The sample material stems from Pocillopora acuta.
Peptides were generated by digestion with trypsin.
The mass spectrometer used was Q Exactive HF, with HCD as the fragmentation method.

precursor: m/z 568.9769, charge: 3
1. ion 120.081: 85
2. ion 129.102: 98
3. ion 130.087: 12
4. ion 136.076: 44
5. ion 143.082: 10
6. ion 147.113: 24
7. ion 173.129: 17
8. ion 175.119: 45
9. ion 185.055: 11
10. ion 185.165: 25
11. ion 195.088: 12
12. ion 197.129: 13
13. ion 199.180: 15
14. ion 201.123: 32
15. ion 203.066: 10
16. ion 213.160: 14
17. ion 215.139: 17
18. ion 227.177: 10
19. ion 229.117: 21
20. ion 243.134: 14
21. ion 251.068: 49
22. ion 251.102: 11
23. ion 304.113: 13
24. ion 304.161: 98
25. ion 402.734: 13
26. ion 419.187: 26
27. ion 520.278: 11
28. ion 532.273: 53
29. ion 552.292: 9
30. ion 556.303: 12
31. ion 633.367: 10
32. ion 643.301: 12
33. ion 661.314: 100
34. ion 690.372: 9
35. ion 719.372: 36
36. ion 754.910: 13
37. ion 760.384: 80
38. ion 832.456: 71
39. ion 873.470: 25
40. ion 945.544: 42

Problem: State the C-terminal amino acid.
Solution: R, that is, arginine.

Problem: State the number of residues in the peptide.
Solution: A total of 15 residues.

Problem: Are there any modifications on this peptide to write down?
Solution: No, nothing to report.

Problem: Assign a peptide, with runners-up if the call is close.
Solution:
* AAGLKDYLLVELDER, 99%

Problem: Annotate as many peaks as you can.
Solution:
- immonium Y, 136.076
- b2, 143.082
- y1, 175.119
- internal LV-28, 185.165
- internal LL-28, 199.180
- internal VE-28, 201.123
- internal LV, 213.160
- internal EL-28, 215.139
- internal LL, 227.177
- internal VE, 229.117
- internal EL, 243.134
- y2, 304.161
- y3, 419.187
- internal LKDY, 520.278
- y4, 532.273
- b6, 556.303
- y5-18, 643.301
- y5, 661.314
- b7, 719.372
- y6, 760.384
- b8, 832.456
- y7, 873.470
- b9, 945.544

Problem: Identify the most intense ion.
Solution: That's y5 at m/z 661.314, in other words the last 5 residues (ELDER), charge 1+.